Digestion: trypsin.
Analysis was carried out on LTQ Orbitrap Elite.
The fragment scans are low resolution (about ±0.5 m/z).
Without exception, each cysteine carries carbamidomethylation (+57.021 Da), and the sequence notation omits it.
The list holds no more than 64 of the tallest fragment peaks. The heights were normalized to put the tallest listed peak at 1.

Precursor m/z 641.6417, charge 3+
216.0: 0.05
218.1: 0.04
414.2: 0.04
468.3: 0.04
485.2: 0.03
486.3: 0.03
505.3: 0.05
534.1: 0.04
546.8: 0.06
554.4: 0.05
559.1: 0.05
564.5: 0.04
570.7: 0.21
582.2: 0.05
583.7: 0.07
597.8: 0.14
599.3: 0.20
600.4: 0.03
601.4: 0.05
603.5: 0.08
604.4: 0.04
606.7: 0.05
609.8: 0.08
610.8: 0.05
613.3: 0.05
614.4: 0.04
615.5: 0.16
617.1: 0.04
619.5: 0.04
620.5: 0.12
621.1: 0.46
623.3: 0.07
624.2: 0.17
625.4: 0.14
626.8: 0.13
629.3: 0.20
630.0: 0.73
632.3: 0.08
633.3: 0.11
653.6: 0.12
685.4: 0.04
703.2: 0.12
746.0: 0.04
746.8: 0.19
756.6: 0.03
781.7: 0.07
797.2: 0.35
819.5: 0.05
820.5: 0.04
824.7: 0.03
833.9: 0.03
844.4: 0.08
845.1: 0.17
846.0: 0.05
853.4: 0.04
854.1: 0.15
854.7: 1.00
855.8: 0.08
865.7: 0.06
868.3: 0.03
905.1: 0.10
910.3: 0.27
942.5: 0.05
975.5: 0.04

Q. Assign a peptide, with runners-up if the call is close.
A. NTDTSVVVSWEESRDAK
ID confidence: almost certain

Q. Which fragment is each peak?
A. y2 (218.1), y9 2+ (554.4), y11 2+ (653.6), y12 2+ (703.2), y13 2+ (746.8), y14 2+ (797.2), y15 2+ (854.7), y16 2+ (905.1), b2 (216.0), b15 2+ (853.4), b4-H2O (414.2)